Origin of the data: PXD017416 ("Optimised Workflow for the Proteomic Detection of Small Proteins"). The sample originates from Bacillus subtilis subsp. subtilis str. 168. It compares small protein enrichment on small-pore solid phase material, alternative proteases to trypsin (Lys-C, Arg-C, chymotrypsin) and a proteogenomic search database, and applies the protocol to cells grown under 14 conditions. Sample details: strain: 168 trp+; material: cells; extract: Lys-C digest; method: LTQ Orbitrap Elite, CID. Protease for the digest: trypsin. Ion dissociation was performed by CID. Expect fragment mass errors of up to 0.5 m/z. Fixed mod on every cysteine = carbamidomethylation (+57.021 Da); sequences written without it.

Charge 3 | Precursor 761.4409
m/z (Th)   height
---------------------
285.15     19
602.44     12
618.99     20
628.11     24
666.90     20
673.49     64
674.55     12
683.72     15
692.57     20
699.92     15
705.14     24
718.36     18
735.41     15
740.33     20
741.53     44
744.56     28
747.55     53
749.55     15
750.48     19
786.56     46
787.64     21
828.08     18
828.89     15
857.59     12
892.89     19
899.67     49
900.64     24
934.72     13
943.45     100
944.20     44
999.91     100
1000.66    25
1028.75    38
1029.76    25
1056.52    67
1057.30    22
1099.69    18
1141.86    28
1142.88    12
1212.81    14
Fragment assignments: y5 (602.44), y6 (673.49), y7 (786.56), y8 (899.67), y9 (1028.75), y10 (1141.86), y14(2+) (828.08), y15(2+) (892.89), y16(2+) (943.45), y17(2+) (999.91), y17(3+) (666.90), y18(2+) (1056.52), b2 (285.15), b10(2+) (628.11), b11(2+) (692.57), b10-H2O(2+) (618.99), y6 iso1 (674.55), y7 iso1 (787.64), y8 iso1 (900.64), y9 iso1 (1029.76), y10 iso1 (1142.88)
ID: (carb)-QILTENRDKLELIAQTLLK 0.80 or another sequence or form 0.20